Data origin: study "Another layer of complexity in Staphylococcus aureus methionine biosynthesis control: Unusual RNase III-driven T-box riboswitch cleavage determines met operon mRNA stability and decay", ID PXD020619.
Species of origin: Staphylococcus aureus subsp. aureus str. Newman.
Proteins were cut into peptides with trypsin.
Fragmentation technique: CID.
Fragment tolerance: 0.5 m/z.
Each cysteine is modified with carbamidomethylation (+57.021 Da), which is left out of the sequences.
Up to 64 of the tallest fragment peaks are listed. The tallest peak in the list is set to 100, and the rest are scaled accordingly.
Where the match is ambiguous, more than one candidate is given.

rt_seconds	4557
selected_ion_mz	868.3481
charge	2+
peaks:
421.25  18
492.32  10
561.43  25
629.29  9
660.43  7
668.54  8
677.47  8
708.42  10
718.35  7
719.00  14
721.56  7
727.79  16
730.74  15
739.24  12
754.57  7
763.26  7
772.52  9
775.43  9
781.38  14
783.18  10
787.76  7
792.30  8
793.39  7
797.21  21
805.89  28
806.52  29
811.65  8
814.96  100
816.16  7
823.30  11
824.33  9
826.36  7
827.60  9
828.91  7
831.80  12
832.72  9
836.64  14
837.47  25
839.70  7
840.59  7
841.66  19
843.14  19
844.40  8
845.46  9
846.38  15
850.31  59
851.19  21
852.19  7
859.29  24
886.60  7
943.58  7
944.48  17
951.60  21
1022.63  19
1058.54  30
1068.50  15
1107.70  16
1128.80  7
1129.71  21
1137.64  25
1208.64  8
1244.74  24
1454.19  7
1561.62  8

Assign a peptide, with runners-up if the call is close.
SSTSEDANEM[+15.9949]CSFVR (almost certain)

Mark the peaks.
1058.54 -> y8, 1244.74 -> y10, 859.29 -> p-H2O^2, 1129.71 -> y9, 421.25 -> y3, 944.48 -> y7, 1068.50 -> b10, 781.38 -> y13^2, 492.32 -> b5, 775.43 -> b8-NH3, 792.30 -> b8, 668.54 -> y5, 660.43 -> b7-H2O